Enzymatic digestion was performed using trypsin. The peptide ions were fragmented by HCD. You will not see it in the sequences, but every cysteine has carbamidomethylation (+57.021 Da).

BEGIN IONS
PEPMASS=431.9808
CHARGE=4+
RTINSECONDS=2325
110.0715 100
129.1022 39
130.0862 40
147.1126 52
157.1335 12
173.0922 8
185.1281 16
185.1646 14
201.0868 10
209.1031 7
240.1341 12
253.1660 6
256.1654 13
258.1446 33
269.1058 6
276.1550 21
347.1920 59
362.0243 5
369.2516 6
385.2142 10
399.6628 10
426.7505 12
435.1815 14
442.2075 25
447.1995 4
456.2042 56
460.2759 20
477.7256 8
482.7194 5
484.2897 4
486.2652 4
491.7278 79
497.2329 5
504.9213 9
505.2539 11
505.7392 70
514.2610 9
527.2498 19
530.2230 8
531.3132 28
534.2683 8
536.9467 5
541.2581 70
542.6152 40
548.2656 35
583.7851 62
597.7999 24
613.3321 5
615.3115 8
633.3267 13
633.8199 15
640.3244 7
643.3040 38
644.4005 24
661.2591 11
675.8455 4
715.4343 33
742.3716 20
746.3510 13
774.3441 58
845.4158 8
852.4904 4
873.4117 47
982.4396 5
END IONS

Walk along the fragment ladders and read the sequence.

Precursor m/z 431.9808 at 4+ works out to 1723.894 Da neutral mass.

y series | from C-terminus | start H2O + H+ (19.018):
y1 147.1126: +128.0948 = K
y2 276.1550: +129.0424 = E
y3 347.1920: +71.0370 = A
y4 460.2759: +113.0839 = L/I
y5 531.3132: +71.0373 = A
y6 644.4005: +113.0873 = L/I
y7 715.4343: +71.0338 = A
y8 852.4904: +137.0561 = H
The whole peptide (MH+) lies 872.41 above the last y ion, matching a gap, not read here

Stepping through the b ions from the N-terminus, beginning from a proton (1.007):
b ion 484.2897: +483.2824 = a gap, not read here
b ion 613.3321: +129.0424 = E
b ion 742.3716: +129.0395 = E
b ion 873.4117: +131.0401 = M

Result: (483.2824 Da)EEMHALALAEK, incomplete where a mass is shown. L is written for L/I.

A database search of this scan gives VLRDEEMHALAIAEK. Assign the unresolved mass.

Gap 483.2824 -> VLRD (483.281)
The whole peptide comes to 1723.893 Da, against 1723.894 measured.

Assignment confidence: very strong
Identified fragments:
110.0715 → Imm-H
129.1022 → y1-18
130.0862 → y1-17
147.1126 → y1
157.1335 → AL-28 internal
173.0922 → AE-28 internal
185.1281 → AL internal
185.1646 → a2
201.0868 → AE internal
209.1031 → HA internal
256.1654 → ALA internal
258.1446 → y2-18
269.1058 → MH internal
276.1550 → y2
347.1920 → y3
369.2516 → ALAI internal
426.7505 → y8^2
460.2759 → y4
484.2897 → b4
504.9213 → y13^3
505.2539 → y13^3+i
505.7392 → b8^2
514.2610 → LRDE internal
530.2230 → RDEE internal
531.3132 → y5
541.2581 → b9^2
542.6152 → y14^3
597.7999 → b10^2
613.3321 → b5
644.4005 → y6
715.4343 → y7
742.3716 → b6
845.4158 → a7
852.4904 → y8
873.4117 → b7